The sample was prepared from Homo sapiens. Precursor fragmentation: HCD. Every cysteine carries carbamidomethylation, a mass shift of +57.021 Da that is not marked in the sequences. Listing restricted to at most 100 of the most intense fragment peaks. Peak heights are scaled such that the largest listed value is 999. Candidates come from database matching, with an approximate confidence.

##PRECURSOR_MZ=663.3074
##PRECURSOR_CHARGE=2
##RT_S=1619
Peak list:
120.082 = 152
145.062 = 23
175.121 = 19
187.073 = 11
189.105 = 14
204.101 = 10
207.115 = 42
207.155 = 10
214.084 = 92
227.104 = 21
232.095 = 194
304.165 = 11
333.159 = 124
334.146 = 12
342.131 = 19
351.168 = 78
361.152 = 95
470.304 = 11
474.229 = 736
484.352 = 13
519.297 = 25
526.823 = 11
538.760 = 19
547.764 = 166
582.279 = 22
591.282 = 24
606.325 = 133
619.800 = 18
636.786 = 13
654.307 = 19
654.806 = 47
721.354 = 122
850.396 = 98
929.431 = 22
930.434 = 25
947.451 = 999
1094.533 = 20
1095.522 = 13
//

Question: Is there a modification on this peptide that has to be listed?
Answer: No, nothing to report.

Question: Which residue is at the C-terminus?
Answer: R (arginine).

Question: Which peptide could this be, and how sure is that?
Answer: SGSFPEDSSKER [0.99]

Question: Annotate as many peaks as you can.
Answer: 175.121: y1, 304.165: y2, 519.297: y4, 606.325: y5, 721.354: y6, 850.396: y7, 947.451: y8, 474.229: y8++, 547.764: y9++, 591.282: y10++, 145.062: b2, 232.095: b3, 930.434: y8-NH3, 538.760: y9-H2O++, 582.279: y10-H2O++, 214.084: b3-H2O, 361.152: b4-H2O, 204.101: a3, 654.307: p-H2O++, 227.104: PE internal, 342.131: PED internal, 120.082: imm F